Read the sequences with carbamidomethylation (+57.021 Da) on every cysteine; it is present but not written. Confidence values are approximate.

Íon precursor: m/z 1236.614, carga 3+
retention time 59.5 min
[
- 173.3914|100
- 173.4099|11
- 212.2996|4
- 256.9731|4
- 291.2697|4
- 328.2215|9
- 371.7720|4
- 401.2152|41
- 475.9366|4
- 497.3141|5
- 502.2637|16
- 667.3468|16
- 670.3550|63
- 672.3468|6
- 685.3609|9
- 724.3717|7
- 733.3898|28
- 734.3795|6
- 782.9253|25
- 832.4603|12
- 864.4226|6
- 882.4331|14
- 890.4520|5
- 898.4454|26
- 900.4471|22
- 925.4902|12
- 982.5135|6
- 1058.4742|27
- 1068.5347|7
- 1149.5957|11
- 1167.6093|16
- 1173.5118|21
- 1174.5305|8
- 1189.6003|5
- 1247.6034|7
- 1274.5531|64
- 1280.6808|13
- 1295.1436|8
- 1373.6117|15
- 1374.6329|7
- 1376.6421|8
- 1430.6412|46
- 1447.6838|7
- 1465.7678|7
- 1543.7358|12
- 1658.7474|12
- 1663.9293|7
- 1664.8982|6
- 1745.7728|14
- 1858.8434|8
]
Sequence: GVGEAGTIGSAPAVINAVVDALSDLGVTDCPMPATPER [confident]
Monoisotopic mass: 3706.8182 Da
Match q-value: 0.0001
Source protein: Carbon monoxide dehydrogenase large chain (cutL1, A0A0D8FW69)
Residues: 744-781
Protein's organism: Ferrimicrobium acidiphilum
Observed mass: 3706.820 Da
Residues whose order the peaks leave open: G1-I8, G9-A11, P12-A13, N16-A17, D20-A21, P31-M32, P33-A34, P36-R38
Matched peaks:
[
- 173.3914|100 = none
- 173.4099|11 = none
- 212.2996|4 = none
- 256.9731|4 = none
- 291.2697|4 = none
- 328.2215|9 = none
- 371.7720|4 = none
- 401.2152|41 = y3
- 475.9366|4 = none
- 497.3141|5 = none
- 502.2637|16 = y4
- 667.3468|16 = b8-18
- 670.3550|63 = y6
- 672.3468|6 = none
- 685.3609|9 = b8
- 724.3717|7 = b9-18
- 733.3898|28 = none
- 734.3795|6 = none
- 782.9253|25 = none
- 832.4603|12 = none
- 864.4226|6 = none
- 882.4331|14 = b11-18
- 890.4520|5 = none
- 898.4454|26 = y8
- 900.4471|22 = b11
- 925.4902|12 = none
- 982.5135|6 = none
- 1058.4742|27 = y9
- 1068.5347|7 = b13
- 1149.5957|11 = b14-18
- 1167.6093|16 = b14
- 1173.5118|21 = y10
- 1174.5305|8 = none
- 1189.6003|5 = none
- 1247.6034|7 = none
- 1274.5531|64 = y11
- 1280.6808|13 = b15
- 1295.1436|8 = none
- 1373.6117|15 = y12
- 1374.6329|7 = none
- 1376.6421|8 = none
- 1430.6412|46 = y13
- 1447.6838|7 = none
- 1465.7678|7 = b17
- 1543.7358|12 = y14
- 1658.7474|12 = y15
- 1663.9293|7 = b19
- 1664.8982|6 = none
- 1745.7728|14 = y16
- 1858.8434|8 = y17
]

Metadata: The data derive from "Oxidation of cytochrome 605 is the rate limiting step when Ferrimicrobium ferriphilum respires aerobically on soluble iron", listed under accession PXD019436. The sample originates from Ferrimicrobium acidiphilum DSM 19497. Protein digestion was performed with trypsin. Acquisition details: instrument Orbitrap Fusion, fragmentation HCD.